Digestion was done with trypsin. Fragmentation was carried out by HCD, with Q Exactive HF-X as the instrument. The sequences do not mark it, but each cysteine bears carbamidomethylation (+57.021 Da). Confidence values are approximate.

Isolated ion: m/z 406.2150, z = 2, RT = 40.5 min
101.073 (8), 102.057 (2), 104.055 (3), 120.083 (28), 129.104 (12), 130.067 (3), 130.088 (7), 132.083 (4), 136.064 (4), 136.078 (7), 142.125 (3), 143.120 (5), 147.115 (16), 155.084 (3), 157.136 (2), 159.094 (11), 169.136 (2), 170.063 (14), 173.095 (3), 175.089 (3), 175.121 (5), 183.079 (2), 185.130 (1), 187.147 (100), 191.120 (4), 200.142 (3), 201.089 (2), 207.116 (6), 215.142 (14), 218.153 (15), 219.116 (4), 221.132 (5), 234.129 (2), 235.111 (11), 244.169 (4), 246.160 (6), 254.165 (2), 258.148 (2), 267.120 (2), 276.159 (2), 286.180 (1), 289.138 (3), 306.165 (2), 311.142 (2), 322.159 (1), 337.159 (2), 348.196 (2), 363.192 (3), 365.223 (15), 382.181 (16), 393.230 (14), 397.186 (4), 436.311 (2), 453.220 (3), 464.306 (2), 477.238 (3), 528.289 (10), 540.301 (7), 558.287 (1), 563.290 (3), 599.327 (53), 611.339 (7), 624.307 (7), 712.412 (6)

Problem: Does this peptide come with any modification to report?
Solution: No modifications to list.

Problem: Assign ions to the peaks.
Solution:
m/z 175.12: y1 +R
m/z 246.16: y2 +A
m/z 393.23: y3 +F
m/z 540.30: y4 +F
m/z 611.34: y5 +A
m/z 201.09: b2 +EA
m/z 183.08: b2-H2O
m/z 102.06: a1
m/z 173.10: a2
m/z 120.08: imm F

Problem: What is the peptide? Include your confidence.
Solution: EAAFFAR
Estimated probability: 0.95

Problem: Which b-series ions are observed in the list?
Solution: b2.

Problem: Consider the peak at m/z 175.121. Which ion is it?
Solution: The ion at m/z 175.121 is y1, corresponding to the last residue (R), charge 1+.

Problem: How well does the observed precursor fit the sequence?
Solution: With a calculated m/z of 406.2085, the error comes to +16.0 ppm.

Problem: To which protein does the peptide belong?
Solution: L-cystine uptake protein TcyP (tcyP, A0A1D2LA13, Brochothrix thermosphacta), residues 210 to 216.